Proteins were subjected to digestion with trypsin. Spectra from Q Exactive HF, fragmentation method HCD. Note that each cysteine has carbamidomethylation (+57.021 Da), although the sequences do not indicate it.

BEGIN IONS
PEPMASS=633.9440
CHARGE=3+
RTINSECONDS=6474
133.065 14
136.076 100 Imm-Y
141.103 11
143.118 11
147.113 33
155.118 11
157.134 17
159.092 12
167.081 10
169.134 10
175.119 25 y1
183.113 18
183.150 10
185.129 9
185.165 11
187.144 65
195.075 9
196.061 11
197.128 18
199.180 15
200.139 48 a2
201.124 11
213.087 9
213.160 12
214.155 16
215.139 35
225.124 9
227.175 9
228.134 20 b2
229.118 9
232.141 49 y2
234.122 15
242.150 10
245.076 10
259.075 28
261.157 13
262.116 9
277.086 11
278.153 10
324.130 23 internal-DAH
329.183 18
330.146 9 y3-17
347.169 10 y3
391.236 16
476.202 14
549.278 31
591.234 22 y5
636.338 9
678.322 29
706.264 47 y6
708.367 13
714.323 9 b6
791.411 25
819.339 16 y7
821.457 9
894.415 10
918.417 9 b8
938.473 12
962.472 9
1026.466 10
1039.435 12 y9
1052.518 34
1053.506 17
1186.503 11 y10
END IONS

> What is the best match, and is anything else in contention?
1. NIDAHYFGYLDDEDGR: firm

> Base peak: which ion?
That's Imm-Y at m/z 136.076, in other words the immonium ion of tyrosine.

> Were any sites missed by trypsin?
No.

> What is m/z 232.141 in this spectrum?
m/z 232.141 corresponds to y2, i.e. the last 2 residues (GR), charge 1+.

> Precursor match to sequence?
Against the calculated m/z of 633.9430, the error is +1.6 ppm.